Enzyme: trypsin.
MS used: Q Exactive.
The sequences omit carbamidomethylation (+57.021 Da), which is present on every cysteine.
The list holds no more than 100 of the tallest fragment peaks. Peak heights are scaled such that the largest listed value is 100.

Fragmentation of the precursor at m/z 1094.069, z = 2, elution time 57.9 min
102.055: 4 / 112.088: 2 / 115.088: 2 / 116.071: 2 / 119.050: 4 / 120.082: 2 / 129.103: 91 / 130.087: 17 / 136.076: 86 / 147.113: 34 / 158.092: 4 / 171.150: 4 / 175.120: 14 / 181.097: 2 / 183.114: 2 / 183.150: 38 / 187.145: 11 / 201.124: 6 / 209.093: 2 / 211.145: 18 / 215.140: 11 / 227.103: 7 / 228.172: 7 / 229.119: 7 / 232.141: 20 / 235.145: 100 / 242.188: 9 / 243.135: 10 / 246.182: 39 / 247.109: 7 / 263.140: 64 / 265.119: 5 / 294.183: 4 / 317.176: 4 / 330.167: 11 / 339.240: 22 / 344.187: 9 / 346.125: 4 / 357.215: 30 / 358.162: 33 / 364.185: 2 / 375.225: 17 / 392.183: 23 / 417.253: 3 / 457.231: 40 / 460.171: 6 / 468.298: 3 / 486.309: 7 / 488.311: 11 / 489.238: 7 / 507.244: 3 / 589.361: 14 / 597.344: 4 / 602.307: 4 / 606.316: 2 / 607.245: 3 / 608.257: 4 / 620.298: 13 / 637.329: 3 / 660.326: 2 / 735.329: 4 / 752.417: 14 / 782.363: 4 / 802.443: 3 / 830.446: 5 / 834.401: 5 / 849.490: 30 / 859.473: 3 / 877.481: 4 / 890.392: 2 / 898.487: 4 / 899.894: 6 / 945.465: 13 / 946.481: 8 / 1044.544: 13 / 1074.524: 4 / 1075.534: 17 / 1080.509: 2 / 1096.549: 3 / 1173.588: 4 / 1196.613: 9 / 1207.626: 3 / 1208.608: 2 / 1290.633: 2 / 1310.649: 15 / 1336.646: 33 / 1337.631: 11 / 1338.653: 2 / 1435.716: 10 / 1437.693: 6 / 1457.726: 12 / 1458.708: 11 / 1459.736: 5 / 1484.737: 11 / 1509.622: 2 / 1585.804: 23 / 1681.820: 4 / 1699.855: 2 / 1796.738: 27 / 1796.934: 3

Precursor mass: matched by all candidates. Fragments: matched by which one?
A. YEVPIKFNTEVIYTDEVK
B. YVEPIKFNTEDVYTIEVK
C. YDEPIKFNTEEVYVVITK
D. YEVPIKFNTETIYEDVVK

(B)
Totals of matched b and y ions: 12 for A, 19 for B, 1 for C and 11 for D.

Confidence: 0.99
Annotated peaks: {"Imm-E": 102.055, "Imm-F": 120.082, "y1-H2O": 129.103, "y1-NH3": 130.087, "Imm-Y": 136.076, "y1": 147.113, "internal-PI-CO": 183.150, "internal-TI-CO": 187.145, "internal-VE-CO": 201.124, "internal-EP-H2O": 209.093, "internal-PI": 211.145, "internal-TI": 215.140, "internal-EP": 227.103, "y2-H2O": 228.172, "internal-VE": 229.119, "a2": 235.145, "internal-IK": 242.188, "internal-IE": 243.135, "y2": 246.182, "internal-YT-H2O": 247.109, "b2": 263.140, "internal-YT": 265.119, "internal-PIK": 339.240, "internal-TED": 346.125, "y3-H2O": 357.215, "a3": 364.185, "y3": 375.225, "b3": 392.183, "internal-NTED": 460.171, "internal-PIKF": 486.309, "y4": 488.311, "b4": 489.238, "internal-YTIE": 507.244, "y5": 589.361, "b5": 602.307, "y6": 752.417, "a7": 849.490, "b7-H2O": 859.473, "b7": 877.481, "y15^2+": 898.487, "b9-NH3": 1075.534, "y10": 1196.613, "y11": 1310.649, "b11": 1336.646, "b12": 1435.716, "y12": 1457.726, "y13": 1585.804, "b14-H2O": 1681.820, "b14": 1699.855}